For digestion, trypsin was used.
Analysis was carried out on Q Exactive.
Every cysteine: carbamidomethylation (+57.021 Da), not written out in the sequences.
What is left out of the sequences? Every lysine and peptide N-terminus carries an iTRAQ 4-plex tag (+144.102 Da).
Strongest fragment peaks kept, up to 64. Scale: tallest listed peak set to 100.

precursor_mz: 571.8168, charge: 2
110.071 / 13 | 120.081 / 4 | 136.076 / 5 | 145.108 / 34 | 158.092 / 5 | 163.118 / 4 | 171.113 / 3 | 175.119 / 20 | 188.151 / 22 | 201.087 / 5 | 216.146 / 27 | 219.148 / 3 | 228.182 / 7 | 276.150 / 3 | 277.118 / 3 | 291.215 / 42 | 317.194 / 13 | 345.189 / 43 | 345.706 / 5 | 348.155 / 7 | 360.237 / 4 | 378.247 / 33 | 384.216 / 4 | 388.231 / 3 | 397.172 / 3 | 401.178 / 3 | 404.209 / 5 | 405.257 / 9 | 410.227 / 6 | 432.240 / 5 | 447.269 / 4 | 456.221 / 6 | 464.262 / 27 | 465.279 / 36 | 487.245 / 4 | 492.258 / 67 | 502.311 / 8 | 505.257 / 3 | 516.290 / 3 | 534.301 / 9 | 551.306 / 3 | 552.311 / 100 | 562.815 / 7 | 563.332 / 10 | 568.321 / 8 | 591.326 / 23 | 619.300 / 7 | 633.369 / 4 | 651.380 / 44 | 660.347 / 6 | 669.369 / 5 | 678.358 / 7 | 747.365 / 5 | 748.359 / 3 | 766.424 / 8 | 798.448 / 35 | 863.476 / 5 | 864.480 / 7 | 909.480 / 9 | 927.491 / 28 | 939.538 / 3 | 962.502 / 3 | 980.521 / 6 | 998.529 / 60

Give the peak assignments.
120.081 -> immonium F, 145.108 -> tag ion, 188.151 -> a1, 216.146 -> b1, 277.118 -> internal-EF, 291.215 -> y1, 317.194 -> a2, 345.189 -> b2, 360.237 -> y2-H2O, 378.247 -> y2, 447.269 -> y3-H2O, 464.262 -> a3, 465.279 -> y3, 492.258 -> b3, 534.301 -> y4-H2O, 552.311 -> y4, 562.815 -> prec-H2O 2+, 563.332 -> a4, 591.326 -> b4, 633.369 -> y5-H2O, 651.380 -> y5, 660.347 -> b5-H2O, 678.358 -> b5, 798.448 -> y6, 909.480 -> y7-H2O, 927.491 -> y7

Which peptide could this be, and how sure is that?
#1 AEFVSSSK - 0.99

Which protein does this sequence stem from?
Leucine zipper transcription factor-like protein 1 (Lztfl1, Q9JHQ5), residues 120 to 127.

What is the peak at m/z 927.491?
mz=927.491; ion=y7; description=the last 7 residues (EFVSSSK), charge 1+